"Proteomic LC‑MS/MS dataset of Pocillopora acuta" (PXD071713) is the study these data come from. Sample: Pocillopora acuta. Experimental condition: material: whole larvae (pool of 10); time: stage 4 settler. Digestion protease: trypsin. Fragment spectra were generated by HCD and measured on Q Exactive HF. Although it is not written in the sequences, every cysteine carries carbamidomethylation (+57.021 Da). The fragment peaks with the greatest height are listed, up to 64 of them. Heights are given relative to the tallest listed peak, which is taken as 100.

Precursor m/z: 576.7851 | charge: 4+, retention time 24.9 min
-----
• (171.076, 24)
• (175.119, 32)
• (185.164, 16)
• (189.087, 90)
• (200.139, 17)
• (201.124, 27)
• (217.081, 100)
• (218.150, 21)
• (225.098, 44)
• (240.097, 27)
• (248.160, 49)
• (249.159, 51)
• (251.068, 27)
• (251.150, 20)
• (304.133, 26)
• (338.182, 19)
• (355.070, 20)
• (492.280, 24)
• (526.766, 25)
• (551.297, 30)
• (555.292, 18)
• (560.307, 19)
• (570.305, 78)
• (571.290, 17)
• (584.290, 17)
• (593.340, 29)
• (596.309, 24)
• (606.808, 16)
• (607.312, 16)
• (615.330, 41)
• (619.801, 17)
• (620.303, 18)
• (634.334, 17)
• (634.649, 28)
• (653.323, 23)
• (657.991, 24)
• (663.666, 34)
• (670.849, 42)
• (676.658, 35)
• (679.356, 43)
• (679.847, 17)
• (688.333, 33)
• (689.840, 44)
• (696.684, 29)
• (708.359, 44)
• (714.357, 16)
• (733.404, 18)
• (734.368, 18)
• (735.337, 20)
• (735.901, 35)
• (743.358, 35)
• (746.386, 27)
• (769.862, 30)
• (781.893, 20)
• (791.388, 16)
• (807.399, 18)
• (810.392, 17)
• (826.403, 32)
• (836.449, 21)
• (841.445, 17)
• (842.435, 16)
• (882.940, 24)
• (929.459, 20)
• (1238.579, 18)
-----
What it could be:
* SEVSHLIYHADTDKDTMLTK (confidence 0.99)
Mods: none; Calculated monoisotopic mass: 2303.1104 Da; Intensity explained: 40%; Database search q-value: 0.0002; Observed mass: 2303.111 Da
Annotated peaks:
217.08  b2
189.09  a2
248.16  y2
708.36  y6
663.67  y17+++
688.33  y12++
826.40  y14++
769.86  y13++
696.68  y18+++
593.34  y5
634.65  y16+++
526.77  y9++
492.28  y4
882.94  y15++
653.32  b6
836.45  y7
929.46  b8
338.18  SHL internal
620.30  y11++ isotope
1238.58  y11
619.80  y11++
584.29  y10++